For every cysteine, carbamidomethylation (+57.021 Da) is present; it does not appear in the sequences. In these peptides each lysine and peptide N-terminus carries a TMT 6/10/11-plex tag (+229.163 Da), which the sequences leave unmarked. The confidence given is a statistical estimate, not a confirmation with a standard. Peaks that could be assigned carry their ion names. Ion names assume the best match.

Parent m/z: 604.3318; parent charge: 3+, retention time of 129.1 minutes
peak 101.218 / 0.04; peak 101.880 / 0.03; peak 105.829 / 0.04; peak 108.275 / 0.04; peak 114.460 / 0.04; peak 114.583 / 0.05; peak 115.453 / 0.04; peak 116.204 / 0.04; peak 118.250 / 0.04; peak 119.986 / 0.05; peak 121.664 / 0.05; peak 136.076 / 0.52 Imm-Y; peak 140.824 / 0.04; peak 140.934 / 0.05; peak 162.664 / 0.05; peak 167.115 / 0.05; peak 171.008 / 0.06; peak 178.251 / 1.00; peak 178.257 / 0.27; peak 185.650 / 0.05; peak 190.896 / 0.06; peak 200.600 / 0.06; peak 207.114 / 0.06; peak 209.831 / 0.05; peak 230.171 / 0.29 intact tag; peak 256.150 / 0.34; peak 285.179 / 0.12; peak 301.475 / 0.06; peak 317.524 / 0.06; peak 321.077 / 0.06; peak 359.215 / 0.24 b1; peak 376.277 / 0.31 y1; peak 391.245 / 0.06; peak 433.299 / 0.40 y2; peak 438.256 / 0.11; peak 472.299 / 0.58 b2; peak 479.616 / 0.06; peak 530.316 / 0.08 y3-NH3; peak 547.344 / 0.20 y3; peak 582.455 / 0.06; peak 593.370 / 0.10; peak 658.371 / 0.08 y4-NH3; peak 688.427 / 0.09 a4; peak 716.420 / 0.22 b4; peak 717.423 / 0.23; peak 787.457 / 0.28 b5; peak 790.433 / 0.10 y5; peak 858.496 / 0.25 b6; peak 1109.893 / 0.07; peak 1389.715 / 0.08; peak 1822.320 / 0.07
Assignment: EIPFAAYDQNGK (0.99)
PTMs: only the fixed ones; Theoretical neutral mass: 1809.9667 Da; Error: +3.8 ppm; Taxon: Desulfitobacterium hafniense; Neutral mass: 1809.974 Da

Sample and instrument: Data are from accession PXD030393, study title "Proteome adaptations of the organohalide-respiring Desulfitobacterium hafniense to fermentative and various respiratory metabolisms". The sample originates from Desulfitobacterium hafniense DCB-2. Experimental condition: strain: DCB-2; material: cells; extract: OFF-Gel peptide fraction; fraction: 01. Digestion was done with trypsin. MS instrument: Orbitrap Fusion Lumos | fragmentation: HCD.